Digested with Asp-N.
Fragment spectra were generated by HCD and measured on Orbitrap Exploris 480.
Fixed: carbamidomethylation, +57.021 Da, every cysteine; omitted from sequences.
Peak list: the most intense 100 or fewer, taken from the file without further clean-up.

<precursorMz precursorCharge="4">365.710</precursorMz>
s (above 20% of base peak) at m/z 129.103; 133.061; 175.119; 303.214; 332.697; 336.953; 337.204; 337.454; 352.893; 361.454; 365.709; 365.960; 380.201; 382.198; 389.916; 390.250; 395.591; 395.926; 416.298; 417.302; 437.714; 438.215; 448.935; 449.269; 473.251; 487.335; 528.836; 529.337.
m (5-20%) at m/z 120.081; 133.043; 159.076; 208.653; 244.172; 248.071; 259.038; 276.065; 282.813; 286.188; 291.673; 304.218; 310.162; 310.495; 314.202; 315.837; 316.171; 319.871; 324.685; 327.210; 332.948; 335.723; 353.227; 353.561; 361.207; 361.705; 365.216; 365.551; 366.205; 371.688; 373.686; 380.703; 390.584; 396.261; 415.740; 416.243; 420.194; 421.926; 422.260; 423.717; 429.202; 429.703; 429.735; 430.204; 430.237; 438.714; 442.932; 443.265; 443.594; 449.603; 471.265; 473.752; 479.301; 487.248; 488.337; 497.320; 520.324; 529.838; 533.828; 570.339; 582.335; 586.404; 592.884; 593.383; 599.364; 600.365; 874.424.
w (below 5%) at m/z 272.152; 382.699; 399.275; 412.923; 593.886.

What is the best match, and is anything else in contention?
DCKVRSQVALKR (99%)

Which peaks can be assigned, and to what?
175.119 -> y1, 303.214 -> y2, 416.298 -> y3, 208.653 -> y3(2+), 487.335 -> y4, 244.172 -> y4(2+), 586.404 -> y5, 479.301 -> y8(2+), 319.871 -> y8(3+), 528.836 -> y9(2+), 352.893 -> y9(3+), 592.884 -> y10(2+), 395.591 -> y10(3+), 448.935 -> y11(3+), 336.953 -> y11(4+), 276.065 -> b2, 373.686 -> b6(2+), 874.424 -> b7, 437.714 -> b7(2+), 487.248 -> b8(2+), 286.188 -> y2-NH3, 399.275 -> y3-NH3, 520.324 -> y9-NH3(2+), 429.202 -> b7-NH3(2+), 248.071 -> a2, 361.207 -> parent-H2O(4+), 361.454 -> parent-NH3(4+), 365.709 -> parent(4+), 471.265 -> int(VRSQ), 133.043 -> C(cam) immonium, 304.218 -> y2 isotope, 337.204 -> y11(4+) isotope, 337.454 -> y11(4+) 2nd isotope, 353.227 -> y9(3+) isotope, 353.561 -> y9(3+) 2nd isotope, 361.705 -> parent-NH3(4+) isotope, 365.960 -> parent(4+) isotope, 395.926 -> y10(3+) isotope, 396.261 -> y10(3+) 2nd isotope, 417.302 -> y3 isotope, 429.703 -> b7-NH3(2+) isotope, 430.204 -> b7-NH3(2+) 2nd isotope, 438.215 -> b7(2+) isotope, 438.714 -> b7(2+) 2nd isotope, 449.269 -> y11(3+) isotope, 449.603 -> y11(3+) 2nd isotope, 488.337 -> y4 isotope, 529.337 -> y9(2+) isotope, 529.838 -> y9(2+) 2nd isotope, 593.383 -> y10(2+) isotope, 593.886 -> y10(2+) 2nd isotope